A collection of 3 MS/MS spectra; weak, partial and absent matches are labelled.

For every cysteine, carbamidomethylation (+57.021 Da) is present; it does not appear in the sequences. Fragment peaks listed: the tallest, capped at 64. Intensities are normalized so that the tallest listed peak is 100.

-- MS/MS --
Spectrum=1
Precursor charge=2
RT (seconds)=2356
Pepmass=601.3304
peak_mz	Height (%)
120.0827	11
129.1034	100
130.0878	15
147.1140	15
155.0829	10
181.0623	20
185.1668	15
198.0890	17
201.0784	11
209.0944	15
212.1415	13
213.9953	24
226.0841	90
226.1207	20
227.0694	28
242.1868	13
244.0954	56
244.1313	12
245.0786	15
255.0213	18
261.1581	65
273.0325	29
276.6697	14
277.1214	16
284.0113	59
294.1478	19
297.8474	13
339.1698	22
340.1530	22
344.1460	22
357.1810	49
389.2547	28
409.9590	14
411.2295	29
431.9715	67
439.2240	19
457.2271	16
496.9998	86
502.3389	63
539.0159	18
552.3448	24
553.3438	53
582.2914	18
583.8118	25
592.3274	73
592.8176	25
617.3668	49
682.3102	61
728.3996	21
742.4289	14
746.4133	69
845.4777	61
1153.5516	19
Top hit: QDLVEDLKNK 99%
Chemical formula: C51H88N14O19
Neutral mass: 1200.646 Da
Marked peaks: 129.1034 y1-H2O | 226.0841 b2-H2O | 592.3274 prec-H2O 2+ | 746.4133 y6 | 261.1581 y2 | 502.3389 y4 | 845.4777 y7 | 682.3102 b6-H2O | 244.0954 b2 | 617.3668 y5 | 357.1810 b3 | 389.2547 y3 | 227.0694 b2-NH3 | 592.8176 prec-NH3 2+ | 339.1698 b3-H2O | 340.1530 b3-NH3 | 344.1460 internal VED | 728.3996 y6-H2O | 439.2240 b4-NH3 | 245.0786 internal ED | 130.0878 y1-NH3 | 147.1140 y1 | 242.1868 internal LK | 244.1313 y2-NH3

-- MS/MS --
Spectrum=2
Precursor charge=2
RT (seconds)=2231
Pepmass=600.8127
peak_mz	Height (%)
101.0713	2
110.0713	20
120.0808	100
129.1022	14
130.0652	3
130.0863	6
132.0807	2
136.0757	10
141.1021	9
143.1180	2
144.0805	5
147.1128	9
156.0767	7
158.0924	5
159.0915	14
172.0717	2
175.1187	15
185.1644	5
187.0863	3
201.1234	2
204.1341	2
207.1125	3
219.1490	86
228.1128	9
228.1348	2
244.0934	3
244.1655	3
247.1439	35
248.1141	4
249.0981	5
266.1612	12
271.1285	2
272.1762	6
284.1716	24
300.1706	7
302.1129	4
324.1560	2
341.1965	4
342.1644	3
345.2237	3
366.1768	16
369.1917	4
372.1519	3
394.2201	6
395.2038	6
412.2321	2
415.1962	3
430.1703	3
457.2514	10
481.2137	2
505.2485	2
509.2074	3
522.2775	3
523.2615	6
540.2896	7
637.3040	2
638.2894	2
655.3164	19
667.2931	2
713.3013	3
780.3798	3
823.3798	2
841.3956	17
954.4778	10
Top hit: FVLWDQQHK 99%
Chemical formula: C57H81N15O14
Neutral mass: 1199.611 Da
Marked peaks: 120.0808 Imm-F | 219.1490 a2 | 247.1439 b2 | 284.1716 y2 | 110.0713 Imm-H | 655.3164 y5 | 841.3956 y6 | 129.1022 y1-H2O | 159.0915 Imm-W | 266.1612 y2-H2O | 954.4778 y7 | 147.1128 y1 | 300.1706 internal LW | 540.2896 y4 | 272.1762 internal LW-CO | 395.2038 y3-NH3 | 394.2201 y3-H2O | 523.2615 y4-NH3 | 130.0863 y1-NH3 | 302.1129 internal WD | 522.2775 y4-H2O | 430.1703 internal WDQ | 509.2074 internal DQQH | 415.1962 internal LWD | 244.0934 internal DQ | 372.1519 internal DQQ | 637.3040 y5-H2O | 638.2894 y5-NH3 | 823.3798 y6-H2O | 101.0713 Imm-Q | 412.2321 y3

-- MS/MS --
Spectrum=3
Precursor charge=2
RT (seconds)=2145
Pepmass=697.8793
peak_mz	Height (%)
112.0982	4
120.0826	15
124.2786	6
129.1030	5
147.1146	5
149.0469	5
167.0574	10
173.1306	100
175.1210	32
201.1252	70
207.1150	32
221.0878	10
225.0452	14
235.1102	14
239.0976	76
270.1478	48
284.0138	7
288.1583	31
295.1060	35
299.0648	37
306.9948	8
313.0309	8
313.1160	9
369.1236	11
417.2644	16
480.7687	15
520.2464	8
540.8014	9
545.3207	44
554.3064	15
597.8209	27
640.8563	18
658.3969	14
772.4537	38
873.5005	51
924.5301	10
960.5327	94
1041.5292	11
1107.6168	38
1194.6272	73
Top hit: SLSFSTNLQ[Deamidated]KRL 45%; or SLSFSTN[Deamidated]LQKRL 45%
Neutral mass: 1393.744 Da
Marked peaks under the best match: 173.1306 a2 | 960.5327 y8 | 1194.6272 y10 | 201.1252 b2 | 873.5005 y7 | 270.1478 b3-H2O | 772.4537 y6 | 1107.6168 y9 | 288.1583 b3 | 597.8209 y10 2+ | 120.0826 Imm-F | 554.3064 y9 2+ | 480.7687 y8 2+

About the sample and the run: The sample under study is from Homo sapiens. Fragmented using HCD.